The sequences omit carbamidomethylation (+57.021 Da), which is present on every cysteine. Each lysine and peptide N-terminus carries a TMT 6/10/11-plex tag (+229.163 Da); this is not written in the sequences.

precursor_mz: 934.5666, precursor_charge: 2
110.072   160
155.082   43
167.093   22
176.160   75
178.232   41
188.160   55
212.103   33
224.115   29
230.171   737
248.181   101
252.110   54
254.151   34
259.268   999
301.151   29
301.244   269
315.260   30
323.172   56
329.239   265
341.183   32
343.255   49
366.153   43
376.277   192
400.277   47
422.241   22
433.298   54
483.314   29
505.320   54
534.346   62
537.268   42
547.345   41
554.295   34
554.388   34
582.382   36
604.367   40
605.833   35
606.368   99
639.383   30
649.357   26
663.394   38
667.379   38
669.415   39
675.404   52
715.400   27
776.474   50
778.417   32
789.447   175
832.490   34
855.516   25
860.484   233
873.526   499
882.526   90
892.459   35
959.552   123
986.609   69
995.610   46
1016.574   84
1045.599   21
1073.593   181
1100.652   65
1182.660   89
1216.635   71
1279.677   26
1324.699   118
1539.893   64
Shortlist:
#1 VPGVSVNLPGITEK	secure
Modified residues: only the fixed ones
Calculated mass: 1867.1184 Da
Mass error: +0.1 ppm
Backbone bonds with an ion: 11 of 13
From protein: Pyruvate kinase (pyk, P80885)
Organism: Bacillus subtilis
Termini: one end was not made by the enzyme
Residues the ladder does not order: P2-G3, G10-I11
Ions assigned: 230.17 -> cleaved tag, 873.53 -> y6, 301.24 -> a1, 329.24 -> b1, 376.28 -> y1, 606.37 -> y3, 882.53 -> b7, 986.61 -> y7, 1100.65 -> y8, 1539.89 -> y13, 505.32 -> y2, 776.47 -> y5, 995.61 -> b8, 669.42 -> b5, 582.38 -> b4, 554.30 -> int(PGVSVN), 254.15 -> int(PGV), 554.39 -> a4, 341.18 -> int(PGVS), 301.15 -> int(SVN), 483.31 -> b3, 855.52 -> y6-H2O

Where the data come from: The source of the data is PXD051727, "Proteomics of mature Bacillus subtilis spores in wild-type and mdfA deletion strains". The sample was prepared from Bacillus subtilis PY79. Sample conditions: strain: PY79; material: mature spores; extract: high pH reversed-phase peptide fraction; fraction: 6. Digestion: trypsin. Data were collected on Orbitrap Fusion.